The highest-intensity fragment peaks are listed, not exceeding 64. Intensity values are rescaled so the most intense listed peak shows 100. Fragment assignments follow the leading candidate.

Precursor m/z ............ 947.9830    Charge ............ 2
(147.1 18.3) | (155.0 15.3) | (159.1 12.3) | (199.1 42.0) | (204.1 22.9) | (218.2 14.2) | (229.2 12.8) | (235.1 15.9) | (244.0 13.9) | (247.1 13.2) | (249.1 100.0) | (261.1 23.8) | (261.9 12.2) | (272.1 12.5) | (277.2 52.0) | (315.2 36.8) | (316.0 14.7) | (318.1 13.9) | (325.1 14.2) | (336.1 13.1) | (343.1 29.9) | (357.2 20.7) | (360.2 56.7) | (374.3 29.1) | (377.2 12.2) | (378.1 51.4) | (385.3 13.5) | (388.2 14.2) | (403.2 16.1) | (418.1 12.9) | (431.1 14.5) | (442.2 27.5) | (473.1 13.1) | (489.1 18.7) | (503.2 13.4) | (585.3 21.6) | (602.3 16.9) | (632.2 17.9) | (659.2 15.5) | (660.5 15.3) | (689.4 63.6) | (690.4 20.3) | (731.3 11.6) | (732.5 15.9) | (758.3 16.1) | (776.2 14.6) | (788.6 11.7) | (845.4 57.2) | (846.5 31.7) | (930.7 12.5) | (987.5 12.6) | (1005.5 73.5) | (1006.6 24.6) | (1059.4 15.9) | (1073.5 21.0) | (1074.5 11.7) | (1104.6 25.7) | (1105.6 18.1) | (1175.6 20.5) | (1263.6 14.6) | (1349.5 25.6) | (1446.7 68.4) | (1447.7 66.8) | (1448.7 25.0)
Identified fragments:
147.1: y1+ +K
204.1: y2+ +G
261.1: y3+ +G
374.3: y4+ +I
489.1: y5+ +D
602.3: y6+ +L
689.4: y7+ +S
788.6: y8+ +V
845.4: y9+ +G
1005.5: y10+ +C(+57.02)
503.2: y10++
1104.6: y11+ +V
1175.6: y12+ +A
1349.5: y14+ +SS
1446.7: y15+ +P
277.2: b2+ +IY
378.1: b3+ +T
244.0: y3-NH3+
357.2: y4-NH3+
585.3: y6-NH3+
987.5: y10-H2O+
360.2: b3-H2O+
249.1: a2+
690.4: y7+ isotope
846.5: y9+ isotope
1006.6: y10+ isotope
1105.6: y11+ isotope
1447.7: y15+ isotope
Proposed peptide: IYTAPSSAVC(+57.02)GVSLDIGGK
Conf.: 99%
Modified residues: carbamidomethylation on C10
Calculated monoisotopic mass: 1893.9506 Da
Precursor mass error: +0.4 ppm
Bond coverage: 16 of 18
Precursor neutral mass: 1893.951 Da

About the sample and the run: Digestion protease: trypsin. Fragmented by HCD. Fragment m/z values are accurate only to about 0.5.